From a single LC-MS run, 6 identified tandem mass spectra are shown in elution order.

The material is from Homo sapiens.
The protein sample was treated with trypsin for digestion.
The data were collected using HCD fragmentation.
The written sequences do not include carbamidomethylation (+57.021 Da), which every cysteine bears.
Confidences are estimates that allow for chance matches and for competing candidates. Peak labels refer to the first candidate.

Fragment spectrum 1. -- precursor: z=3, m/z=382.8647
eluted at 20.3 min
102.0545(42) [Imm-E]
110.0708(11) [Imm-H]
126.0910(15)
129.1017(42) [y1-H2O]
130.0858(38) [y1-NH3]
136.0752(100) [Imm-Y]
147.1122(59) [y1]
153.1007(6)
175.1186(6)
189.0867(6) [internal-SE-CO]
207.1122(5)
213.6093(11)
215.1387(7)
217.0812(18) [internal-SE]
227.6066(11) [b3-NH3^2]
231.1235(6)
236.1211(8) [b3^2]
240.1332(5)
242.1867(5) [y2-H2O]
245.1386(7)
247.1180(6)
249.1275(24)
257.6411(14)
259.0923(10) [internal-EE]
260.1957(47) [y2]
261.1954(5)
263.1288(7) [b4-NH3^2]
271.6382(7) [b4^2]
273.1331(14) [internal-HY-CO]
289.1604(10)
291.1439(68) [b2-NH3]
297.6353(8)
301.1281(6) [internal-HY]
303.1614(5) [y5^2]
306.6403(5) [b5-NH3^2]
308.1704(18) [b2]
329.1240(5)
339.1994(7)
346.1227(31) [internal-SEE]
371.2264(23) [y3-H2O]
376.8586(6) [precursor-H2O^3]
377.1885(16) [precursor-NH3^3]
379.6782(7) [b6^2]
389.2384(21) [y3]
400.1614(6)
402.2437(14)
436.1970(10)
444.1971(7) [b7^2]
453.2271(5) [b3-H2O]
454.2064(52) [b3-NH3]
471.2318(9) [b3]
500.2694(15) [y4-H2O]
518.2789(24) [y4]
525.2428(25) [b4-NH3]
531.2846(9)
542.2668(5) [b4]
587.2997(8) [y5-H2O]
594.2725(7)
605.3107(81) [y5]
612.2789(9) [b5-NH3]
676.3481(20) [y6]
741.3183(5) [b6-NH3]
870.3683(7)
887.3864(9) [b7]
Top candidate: [Acetyl]-KHYASEEIK
Assignment confidence: 99%
Modified residues: acetylation on the N-terminus | Elemental formula: C51H79N13O17 | Intensity explained: 82%

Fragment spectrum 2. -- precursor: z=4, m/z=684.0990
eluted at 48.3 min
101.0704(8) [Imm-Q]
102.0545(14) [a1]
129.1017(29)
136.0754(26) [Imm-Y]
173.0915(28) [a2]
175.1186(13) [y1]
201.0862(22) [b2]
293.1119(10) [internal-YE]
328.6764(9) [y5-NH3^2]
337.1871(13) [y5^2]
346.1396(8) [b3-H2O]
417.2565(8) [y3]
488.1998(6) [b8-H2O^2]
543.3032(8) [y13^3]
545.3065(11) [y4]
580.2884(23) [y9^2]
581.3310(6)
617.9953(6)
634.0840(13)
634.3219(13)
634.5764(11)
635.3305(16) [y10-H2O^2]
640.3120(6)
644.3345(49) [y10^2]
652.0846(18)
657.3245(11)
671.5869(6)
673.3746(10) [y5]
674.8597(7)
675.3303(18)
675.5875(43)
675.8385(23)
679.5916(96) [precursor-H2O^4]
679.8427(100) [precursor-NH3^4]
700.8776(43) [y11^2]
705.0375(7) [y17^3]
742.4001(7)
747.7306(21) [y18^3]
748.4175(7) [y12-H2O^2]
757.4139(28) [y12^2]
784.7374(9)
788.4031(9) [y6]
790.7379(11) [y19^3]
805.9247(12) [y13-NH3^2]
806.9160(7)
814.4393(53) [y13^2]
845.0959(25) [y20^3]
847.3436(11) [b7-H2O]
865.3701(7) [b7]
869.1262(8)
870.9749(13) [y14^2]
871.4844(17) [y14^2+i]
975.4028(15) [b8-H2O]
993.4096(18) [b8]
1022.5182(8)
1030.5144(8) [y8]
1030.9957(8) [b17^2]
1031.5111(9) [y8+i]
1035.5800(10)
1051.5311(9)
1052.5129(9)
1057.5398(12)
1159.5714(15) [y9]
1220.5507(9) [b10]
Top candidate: EAYEKDEQINLLKEELDQQNKR
Assignment confidence: 99%
Modified residues: none | Elemental formula: C116H189N33O43 | Intensity explained: 74%

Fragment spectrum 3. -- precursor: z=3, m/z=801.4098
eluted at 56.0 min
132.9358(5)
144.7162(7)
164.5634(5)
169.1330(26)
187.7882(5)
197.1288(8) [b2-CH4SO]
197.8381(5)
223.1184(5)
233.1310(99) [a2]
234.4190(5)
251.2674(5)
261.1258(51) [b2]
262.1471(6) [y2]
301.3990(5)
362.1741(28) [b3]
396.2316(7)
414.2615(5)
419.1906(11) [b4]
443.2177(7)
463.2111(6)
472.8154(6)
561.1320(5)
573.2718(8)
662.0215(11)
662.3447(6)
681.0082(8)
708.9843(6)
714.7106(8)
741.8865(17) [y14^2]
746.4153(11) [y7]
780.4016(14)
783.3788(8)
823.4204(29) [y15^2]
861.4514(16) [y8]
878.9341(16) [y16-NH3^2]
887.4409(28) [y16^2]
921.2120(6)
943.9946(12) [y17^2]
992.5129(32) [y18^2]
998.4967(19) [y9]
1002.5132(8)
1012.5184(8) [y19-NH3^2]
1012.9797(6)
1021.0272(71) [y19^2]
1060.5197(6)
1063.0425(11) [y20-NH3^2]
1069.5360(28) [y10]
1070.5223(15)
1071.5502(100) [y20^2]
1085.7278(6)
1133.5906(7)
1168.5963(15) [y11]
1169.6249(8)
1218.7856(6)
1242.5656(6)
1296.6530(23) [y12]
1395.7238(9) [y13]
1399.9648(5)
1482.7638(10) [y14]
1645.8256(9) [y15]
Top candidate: M[Oxidation]ITGPLQYSVQVAHDNTVVASR
Assignment confidence: 99%
Modified residues: oxidation on M1 | Elemental formula: C103H168N30O34S | Intensity explained: 72%

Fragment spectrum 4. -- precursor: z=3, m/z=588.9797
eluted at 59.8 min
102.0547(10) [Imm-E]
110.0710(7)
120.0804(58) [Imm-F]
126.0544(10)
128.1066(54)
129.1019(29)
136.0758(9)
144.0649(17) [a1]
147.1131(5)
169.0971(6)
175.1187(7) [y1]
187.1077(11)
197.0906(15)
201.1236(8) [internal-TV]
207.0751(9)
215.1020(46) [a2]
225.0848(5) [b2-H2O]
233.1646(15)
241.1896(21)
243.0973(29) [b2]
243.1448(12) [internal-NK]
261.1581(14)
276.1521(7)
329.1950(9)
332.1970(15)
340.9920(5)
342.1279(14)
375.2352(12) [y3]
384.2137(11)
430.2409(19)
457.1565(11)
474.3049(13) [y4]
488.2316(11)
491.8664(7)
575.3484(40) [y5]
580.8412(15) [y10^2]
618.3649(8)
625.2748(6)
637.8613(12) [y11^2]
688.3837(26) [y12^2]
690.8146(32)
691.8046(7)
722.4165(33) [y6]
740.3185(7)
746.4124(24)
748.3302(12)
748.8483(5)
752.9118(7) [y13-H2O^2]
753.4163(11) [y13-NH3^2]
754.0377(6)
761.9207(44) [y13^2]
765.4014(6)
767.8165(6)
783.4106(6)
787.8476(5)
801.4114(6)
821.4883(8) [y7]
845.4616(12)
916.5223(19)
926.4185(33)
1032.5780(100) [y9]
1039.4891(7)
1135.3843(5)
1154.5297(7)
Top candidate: [Acetyl]-EAFTNKPNVFTVVTR
Assignment confidence: 99%
Modified residues: acetylation on the N-terminus | Elemental formula: C80H125N21O24 | Intensity explained: 49%

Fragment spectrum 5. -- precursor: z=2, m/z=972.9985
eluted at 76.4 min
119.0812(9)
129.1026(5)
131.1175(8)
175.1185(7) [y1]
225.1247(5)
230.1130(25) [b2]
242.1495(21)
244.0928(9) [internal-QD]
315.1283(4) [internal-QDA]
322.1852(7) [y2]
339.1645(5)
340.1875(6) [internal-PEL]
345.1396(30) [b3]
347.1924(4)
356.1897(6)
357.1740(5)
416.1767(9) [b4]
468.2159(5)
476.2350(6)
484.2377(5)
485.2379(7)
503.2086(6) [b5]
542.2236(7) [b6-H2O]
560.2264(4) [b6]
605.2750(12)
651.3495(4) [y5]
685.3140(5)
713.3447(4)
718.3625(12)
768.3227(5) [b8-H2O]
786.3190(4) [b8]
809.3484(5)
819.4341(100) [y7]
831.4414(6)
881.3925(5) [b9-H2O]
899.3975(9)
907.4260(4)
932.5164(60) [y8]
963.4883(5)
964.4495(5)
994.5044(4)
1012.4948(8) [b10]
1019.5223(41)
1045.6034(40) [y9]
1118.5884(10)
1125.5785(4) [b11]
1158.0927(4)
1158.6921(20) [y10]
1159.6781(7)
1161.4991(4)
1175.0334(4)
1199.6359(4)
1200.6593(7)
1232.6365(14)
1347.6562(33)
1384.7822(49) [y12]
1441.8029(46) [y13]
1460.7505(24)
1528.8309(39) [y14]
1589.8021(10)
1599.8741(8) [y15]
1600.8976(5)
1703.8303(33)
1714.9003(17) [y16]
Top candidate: TQDASGPELILPASIEFR isolated at M+1
Assignment confidence: 90%
Modified residues: none | Elemental formula: C86H138N22O29 | Intensity explained: 59%

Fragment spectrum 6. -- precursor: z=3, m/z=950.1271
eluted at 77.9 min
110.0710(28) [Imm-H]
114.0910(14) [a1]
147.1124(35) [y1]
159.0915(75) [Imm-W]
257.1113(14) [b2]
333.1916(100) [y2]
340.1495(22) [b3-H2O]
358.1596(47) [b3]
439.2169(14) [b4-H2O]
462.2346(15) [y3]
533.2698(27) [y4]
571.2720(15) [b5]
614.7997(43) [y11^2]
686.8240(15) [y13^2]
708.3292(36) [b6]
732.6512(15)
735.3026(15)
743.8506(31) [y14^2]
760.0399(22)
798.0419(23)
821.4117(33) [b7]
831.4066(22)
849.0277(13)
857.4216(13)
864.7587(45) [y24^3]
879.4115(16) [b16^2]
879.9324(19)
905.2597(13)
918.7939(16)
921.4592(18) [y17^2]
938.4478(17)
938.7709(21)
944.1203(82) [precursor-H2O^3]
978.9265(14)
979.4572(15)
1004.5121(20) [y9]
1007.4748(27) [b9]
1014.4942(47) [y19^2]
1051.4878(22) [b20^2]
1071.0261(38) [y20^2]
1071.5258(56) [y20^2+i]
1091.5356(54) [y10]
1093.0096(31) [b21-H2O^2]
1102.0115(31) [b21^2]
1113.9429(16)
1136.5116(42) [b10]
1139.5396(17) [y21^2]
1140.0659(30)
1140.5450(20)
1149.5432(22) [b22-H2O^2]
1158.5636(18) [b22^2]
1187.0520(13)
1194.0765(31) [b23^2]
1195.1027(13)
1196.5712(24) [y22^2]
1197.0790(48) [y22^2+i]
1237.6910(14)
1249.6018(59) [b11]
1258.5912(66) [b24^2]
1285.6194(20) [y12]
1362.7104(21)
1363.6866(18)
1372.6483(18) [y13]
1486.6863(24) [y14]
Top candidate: [Acetyl]-VDTVNHLADELINSGHSDAATIAEWK
Assignment confidence: 99%
Modified residues: acetylation on the N-terminus | Elemental formula: C123H190N34O44 | Intensity explained: 79%